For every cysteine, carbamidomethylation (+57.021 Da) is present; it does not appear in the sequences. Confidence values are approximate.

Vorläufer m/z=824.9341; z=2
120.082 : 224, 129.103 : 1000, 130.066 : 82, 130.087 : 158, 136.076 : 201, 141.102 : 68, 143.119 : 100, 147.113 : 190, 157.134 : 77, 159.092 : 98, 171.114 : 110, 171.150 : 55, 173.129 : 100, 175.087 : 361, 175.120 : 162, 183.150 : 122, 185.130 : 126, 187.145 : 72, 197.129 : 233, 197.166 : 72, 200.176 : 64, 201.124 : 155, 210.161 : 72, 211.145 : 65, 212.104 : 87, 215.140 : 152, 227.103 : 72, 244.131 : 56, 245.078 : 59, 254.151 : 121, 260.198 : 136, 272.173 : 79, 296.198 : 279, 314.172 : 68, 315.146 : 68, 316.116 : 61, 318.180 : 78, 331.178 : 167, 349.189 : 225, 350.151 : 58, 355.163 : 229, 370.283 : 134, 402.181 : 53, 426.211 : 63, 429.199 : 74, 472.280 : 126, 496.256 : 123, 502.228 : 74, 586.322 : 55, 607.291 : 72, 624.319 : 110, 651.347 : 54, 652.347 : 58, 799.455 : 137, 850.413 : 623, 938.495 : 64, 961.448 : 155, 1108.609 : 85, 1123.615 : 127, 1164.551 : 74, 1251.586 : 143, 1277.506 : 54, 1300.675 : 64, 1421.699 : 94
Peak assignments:
y1: 147.11
y2: 349.19
y3: 496.26
y4: 624.32
y6: 850.41
y8: 1164.55
y9: 1251.59
y11: 1421.70
b7: 799.46
b11: 1300.68
y1-H2O: 129.10
y1-NH3: 130.09
y2-H2O: 331.18
y4-NH3: 607.29
y7-NH3: 961.45
b2-H2O: 210.16
b2-NH3: 211.15
a2: 200.18
int QPE: 355.16
int SWQ: 402.18
int PEQF: 502.23
immonium F: 120.08
immonium W: 159.09
Sequences that fit:
1) KVGISWQPEQFW(+15.99)K [0.90]
Modified residues: oxidation on W12; Molecular formula: C79H113N19O20; Calculated mass: 1647.8409 Da; Precursor error: +7.7 ppm; Bond coverage: 8 of 12; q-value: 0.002; Observed mass: 1647.854 Da; Order taken from the database: K1-V2, G3-I4, W6-Q7, P8-E9

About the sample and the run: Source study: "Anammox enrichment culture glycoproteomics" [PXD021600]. Organisms in this study: Candidatus Kuenenia stuttgartensis and Candidatus Brocadia sapporoensis. Recorded for this sample: material: enrichment culture biomass. Proteins were digested with trypsin. Instrument: Q Exactive, HCD.